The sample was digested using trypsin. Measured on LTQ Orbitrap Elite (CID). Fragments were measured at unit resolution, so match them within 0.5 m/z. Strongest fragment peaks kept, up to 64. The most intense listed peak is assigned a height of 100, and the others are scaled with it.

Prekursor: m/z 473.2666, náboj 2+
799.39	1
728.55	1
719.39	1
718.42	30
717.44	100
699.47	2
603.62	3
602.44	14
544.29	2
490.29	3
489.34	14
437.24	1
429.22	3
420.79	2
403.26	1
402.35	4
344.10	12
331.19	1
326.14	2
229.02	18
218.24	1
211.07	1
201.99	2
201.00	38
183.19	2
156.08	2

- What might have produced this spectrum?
  1) DIDLSALAK (prob. 99%)

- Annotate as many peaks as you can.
  201.00 is a2, 229.02 is b2, 344.10 is b3, 402.35 is y4, 403.26 is y4 iso1, 429.22 is a4, 489.34 is y5, 490.29 is y5 iso1, 544.29 is b5, 602.44 is y6, 603.62 is y6 iso1, 717.44 is y7, 718.42 is y7 iso1